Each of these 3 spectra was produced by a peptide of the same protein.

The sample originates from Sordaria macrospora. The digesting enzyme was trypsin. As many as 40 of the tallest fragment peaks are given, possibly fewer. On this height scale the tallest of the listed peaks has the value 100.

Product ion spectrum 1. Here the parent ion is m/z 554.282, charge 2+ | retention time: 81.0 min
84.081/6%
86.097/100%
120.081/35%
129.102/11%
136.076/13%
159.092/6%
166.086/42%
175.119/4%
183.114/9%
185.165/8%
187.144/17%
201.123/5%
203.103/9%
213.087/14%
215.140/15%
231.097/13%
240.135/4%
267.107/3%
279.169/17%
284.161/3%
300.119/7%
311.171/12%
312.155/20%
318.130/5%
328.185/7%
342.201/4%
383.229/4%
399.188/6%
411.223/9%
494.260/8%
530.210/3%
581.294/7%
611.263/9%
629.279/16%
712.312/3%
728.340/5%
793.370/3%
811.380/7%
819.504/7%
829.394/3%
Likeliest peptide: TESPDVVTLF [0.99]
What each peak is: 166.09 [y1]; 279.17 [y2]; 231.10 [b2]; 318.13 [b3]; 530.21 [b5]; 629.28 [b6]; 728.34 [b7]; 829.39 [b8]; 213.09 [b2-H2O]; 300.12 [b3-H2O]; 611.26 [b6-H2O]; 811.38 [b8-H2O]; 203.10 [a2]; 183.11 [internal VT-H2O]; 187.14 [internal TL-CO]; 201.12 [internal VT]; 215.14 [internal TL]; 312.16 [internal PDV]; 399.19 [internal SPDV]; 411.22 [internal PDVV]; 86.10 [imm(L/I)]; 120.08 [imm(F)]

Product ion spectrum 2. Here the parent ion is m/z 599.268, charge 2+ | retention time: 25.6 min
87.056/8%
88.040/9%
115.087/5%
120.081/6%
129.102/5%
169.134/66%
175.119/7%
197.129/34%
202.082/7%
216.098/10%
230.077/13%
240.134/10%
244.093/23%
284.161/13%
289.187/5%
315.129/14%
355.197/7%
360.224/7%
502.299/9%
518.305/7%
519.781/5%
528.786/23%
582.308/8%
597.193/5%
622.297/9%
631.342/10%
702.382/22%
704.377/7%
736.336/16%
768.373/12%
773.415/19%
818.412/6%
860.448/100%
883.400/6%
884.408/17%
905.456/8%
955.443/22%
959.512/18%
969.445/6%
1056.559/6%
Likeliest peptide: NEAFNGGGFER [0.99]
What each peak is: 175.12 [y1]; 622.30 [y6]; 736.34 [y7]; 883.40 [y8]; 244.09 [b2]; 315.13 [b3]; 87.06 [a1]; 216.10 [a2]; 120.08 [imm(F)]

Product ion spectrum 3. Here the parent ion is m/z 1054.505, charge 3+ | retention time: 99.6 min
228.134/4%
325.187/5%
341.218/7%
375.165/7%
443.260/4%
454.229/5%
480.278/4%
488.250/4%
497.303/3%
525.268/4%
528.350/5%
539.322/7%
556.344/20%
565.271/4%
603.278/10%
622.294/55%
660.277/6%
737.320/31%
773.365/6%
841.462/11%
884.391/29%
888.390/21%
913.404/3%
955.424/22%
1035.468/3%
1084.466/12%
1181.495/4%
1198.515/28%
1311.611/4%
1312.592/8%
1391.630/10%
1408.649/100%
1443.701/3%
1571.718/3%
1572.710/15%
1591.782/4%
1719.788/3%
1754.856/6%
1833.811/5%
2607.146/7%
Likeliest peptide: SKNLLPGMPNYLDFYPLNEAFN(+0.98)GGGFER [0.99]
What each peak is: 565.27 [y5]; 622.29 [y6]; 737.32 [y7]; 884.39 [y8]; 955.42 [y9]; 1084.47 [y10]; 1198.52 [y11]; 1311.61 [y12]; 1408.65 [y13]; 1571.72 [y14]; 1833.81 [y16]; 443.26 [b4]; 556.34 [b5]; 841.46 [b8]; 1181.50 [y11-NH3]; 1391.63 [y13-NH3]; 539.32 [b5-NH3]; 528.35 [a5]; 228.13 [internal NL]; 325.19 [internal PLN]; 341.22 [internal NLL]; 375.17 [internal PNY]; 454.23 [internal PLNE]; 488.25 [internal PNYL]; 525.27 [internal PLNEA]; 603.28 [internal PNYLD]; 660.28 [internal PGMPNY]

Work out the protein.
alpha-amylase (SMACR_03618, A0A8S9A1M9).

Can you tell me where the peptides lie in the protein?
TESPDVVTLF (200-209), SKNLLPGMPNYLDFYPLNEAFNGGGFER (268-295), NEAFNGGGFER (285-295).

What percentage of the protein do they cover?
38 of 535 amino acid residues (7%).